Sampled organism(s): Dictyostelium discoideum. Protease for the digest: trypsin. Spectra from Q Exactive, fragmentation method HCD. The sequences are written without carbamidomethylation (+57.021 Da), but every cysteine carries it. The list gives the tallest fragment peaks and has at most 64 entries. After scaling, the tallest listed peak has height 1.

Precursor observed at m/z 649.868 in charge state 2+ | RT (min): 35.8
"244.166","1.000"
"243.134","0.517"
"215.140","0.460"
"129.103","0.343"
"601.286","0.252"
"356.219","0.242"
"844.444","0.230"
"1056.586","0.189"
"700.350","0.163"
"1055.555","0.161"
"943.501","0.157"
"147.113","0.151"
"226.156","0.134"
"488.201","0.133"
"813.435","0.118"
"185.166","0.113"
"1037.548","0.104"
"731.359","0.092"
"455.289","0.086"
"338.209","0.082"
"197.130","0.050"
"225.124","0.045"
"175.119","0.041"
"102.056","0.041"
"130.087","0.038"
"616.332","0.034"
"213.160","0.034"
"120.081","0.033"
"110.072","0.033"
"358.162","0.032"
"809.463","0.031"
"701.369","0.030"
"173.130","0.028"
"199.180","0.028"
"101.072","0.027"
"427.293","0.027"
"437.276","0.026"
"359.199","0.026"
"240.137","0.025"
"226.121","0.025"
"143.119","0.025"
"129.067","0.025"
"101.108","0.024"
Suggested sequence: ELLVLDEKDPK
Assignment confidence: 99%
PTMs: none
Elemental formula: C58H99N13O20
Calculated monoisotopic mass: 1297.7129 Da
From protein: Small ribosomal subunit protein uS4 (rps9, P14132)
Protein positions: 55-65
Species: Dictyostelium discoideum
Observed mass: 1297.721 Da
Order taken from the database: E1-L2, E7-D9
Ions assigned: 101.11 = imm K; 102.06 = a1; 129.10 = y1-H2O; 130.09 = y1-NH3; 147.11 = y1; 185.17 = internal LV-CO; 213.16 = internal LV; 215.14 = a2; 225.12 = b2-H2O; 226.16 = y2-H2O; 243.13 = b2; 244.17 = y2; 338.21 = b3-H2O; 356.22 = b3; 358.16 = internal LDE; 427.29 = a4; 437.28 = b4-H2O; 455.29 = b4; 488.20 = internal DEKD; 616.33 = y5; 731.36 = y6; 844.44 = y7; 1037.55 = b9-H2O